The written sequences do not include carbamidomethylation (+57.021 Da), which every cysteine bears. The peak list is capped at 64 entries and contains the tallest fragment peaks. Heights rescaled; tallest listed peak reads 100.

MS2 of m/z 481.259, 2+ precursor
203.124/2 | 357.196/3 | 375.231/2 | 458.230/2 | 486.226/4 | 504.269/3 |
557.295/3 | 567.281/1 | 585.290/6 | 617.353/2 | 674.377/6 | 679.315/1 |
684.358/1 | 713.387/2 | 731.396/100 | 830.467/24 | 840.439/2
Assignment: MVGGIEEVK (confidence 99%)
PTMs: none
Elemental formula: C41H72N10O14S
Theoretical neutral mass: 960.4950 Da
Share of listed intensity explained: 87%
Bonds covered: 6 of 8
Observed mass: 960.503 Da
Peptide ends: one end was not made by the enzyme
Stretches of unproven order: E7-K9
Matched peaks:
| m/z | ion |
|---|---|
| 203.12 | a2 |
| 357.20 | y7-H2O(2+) |
| 375.23 | y3 |
| 504.27 | y4 |
| 617.35 | y5 |
| 674.38 | y6 |
| 713.39 | y7-H2O |
| 731.40 | y7 |
| 830.47 | y8 |

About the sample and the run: This sample is of Phytophthora nicotianae origin. The sample: material: zoospore flagella membrane fraction; time: zoospore stage; medium: V8 liquid medium, then 2% water agar for 7 days, zoospores released in water; extract: membrane-enriched (Mem-PER), SDS-PAGE gel band in-gel tryptic digest. The protein sample was treated with trypsin for digestion. Spectrometer: timsTOF Pro.